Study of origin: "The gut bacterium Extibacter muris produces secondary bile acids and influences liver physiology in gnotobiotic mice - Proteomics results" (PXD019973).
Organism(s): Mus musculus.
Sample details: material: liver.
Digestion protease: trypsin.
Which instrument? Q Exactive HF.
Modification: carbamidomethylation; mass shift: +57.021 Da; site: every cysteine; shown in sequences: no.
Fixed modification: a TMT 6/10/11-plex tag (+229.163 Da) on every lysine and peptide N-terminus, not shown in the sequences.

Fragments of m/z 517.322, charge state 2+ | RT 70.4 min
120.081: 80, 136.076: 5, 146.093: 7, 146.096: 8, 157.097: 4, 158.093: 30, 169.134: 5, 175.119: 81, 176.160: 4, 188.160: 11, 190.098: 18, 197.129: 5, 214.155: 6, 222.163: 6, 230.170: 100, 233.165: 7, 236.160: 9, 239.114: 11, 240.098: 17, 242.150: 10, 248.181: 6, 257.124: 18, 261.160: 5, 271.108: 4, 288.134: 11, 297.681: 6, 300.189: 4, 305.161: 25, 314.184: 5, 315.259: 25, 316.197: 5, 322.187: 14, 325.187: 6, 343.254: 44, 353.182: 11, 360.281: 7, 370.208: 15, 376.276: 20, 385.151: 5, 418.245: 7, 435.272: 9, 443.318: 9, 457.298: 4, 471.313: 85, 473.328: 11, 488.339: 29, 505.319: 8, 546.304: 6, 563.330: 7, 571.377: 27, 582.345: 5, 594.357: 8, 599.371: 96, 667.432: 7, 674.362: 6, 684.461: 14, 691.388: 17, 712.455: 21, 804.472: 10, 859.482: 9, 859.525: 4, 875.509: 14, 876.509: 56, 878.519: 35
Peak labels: 175.12 -> y1 +R, 322.19 -> y2 +F, 435.27 -> y3 +L, 563.33 -> y5 +AG, 691.39 -> y6 +Q, 343.25 -> b1 +L, 471.31 -> b2 +Q, 599.37 -> b4 +AG, 712.46 -> b5 +L, 859.53 -> b6 +F, 158.09 -> y1-NH3, 305.16 -> y2-NH3, 418.25 -> y3-NH3, 546.30 -> y5-NH3, 674.36 -> y6-NH3, 582.35 -> b4-NH3, 315.26 -> a1, 443.32 -> a2, 571.38 -> a4, 684.46 -> a5, 233.17 -> LF-CO internal, 242.15 -> AGL internal, 257.12 -> QAG internal, 261.16 -> LF internal, 370.21 -> QAGL internal, 120.08 -> immonium F, 230.17 -> intact tag
Likeliest peptide: LQAGLFR
Reliability: toss-up, 40%
Next best: LQALGFR [long shot, 30%]
Two adjacent residues could be the other way round.
Neutral mass: 1032.629 Da